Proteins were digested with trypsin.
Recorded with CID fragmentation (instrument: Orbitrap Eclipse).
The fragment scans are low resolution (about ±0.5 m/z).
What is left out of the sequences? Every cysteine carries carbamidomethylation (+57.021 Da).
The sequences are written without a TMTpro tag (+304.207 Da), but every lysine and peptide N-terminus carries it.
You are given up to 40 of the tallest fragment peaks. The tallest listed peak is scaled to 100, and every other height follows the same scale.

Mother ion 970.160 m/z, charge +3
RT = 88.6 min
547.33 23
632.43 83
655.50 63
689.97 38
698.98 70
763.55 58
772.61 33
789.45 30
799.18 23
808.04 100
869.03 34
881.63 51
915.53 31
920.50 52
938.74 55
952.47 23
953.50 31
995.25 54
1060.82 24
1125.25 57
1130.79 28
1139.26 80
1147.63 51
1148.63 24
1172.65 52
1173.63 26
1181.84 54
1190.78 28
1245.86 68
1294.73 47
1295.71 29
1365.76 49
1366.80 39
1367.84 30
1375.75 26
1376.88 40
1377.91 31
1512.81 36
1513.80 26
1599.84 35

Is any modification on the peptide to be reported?
No modification to report.

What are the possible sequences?
VVEPGEQEHSFAFNIMEIQPFR
Estimated confidence: confident, 99%
Other possibilities: none

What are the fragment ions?
547.33	y(4)
789.45	y(6)
920.50	y(7)
1147.63	y(9)
1294.73	y(10)
1365.76	y(11)
1512.81	y(12)
1599.84	y(13)
869.03	y(14)^2+
1139.26	y(19)^2+
632.43	b(3)
915.53	b(6)
1172.65	b(8)
655.50	b(9)^2+
698.98	b(10)^2+
772.61	b(11)^2+
808.04	b(12)^2+
881.63	b(13)^2+
938.74	b(14)^2+
995.25	b(15)^2+
1060.82	b(16)^2+
1125.25	b(17)^2+
1181.84	b(18)^2+
1245.86	b(19)^2+
763.55	b(11)-18^2+
799.18	b(12)-18^2+
1148.63	y(9) 13C
1173.63	b(8) 13C
1295.71	y(10) 13C
1366.80	y(11) 13C
1513.80	y(12) 13C